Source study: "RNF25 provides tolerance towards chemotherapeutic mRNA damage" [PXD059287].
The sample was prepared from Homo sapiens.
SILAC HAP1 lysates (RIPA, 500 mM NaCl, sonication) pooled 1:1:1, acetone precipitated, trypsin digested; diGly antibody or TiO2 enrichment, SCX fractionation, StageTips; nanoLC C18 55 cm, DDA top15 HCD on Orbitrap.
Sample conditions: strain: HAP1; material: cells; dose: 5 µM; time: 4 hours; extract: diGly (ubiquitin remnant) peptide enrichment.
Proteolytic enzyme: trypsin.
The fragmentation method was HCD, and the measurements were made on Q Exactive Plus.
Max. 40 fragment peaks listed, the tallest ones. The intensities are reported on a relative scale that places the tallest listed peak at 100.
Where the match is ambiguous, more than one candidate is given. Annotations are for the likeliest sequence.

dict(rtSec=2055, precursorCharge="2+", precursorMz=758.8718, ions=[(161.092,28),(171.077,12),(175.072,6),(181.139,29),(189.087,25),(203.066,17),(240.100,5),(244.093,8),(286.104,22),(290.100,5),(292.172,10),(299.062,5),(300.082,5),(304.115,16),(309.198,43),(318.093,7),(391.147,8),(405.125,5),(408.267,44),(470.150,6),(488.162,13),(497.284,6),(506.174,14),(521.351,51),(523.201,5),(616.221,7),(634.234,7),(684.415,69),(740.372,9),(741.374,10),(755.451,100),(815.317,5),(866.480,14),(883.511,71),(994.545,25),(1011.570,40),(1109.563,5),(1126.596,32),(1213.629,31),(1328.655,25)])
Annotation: {"161.09": "a2", "171.08": "b2-H2O", "175.07": "internal SD-CO", "181.14": "y1", "189.09": "b2", "203.07": "internal SD", "244.09": "internal DQ", "286.10": "b3-H2O", "290.10": "internal SDS", "292.17": "y2-NH3", "300.08": "internal DSD-H2O", "304.12": "b3", "309.20": "y2", "318.09": "internal DSD", "391.15": "b4", "405.13": "internal SDSD", "408.27": "y3", "488.16": "b5-H2O", "506.17": "b5", "521.35": "y4", "616.22": "b6-H2O", "634.23": "b6", "684.42": "y5", "755.45": "y6", "815.32": "b8-H2O", "866.48": "y7-NH3", "883.51": "y7", "994.55": "y8-NH3", "1011.57": "y8", "1109.56": "y9-NH3", "1126.60": "y9", "1213.63": "y10", "1328.66": "y11"}
Best hit: TSDSDQQAYLVQR[Label:13C(6)] (0.99)
Modified residues: a heavy SILAC label on R13 | Formula: C56[13C]6H99N19O25 | Precursor error: +2.0 ppm | Matched intensity: 95% | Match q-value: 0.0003 | Stretches of unproven order: T1-S2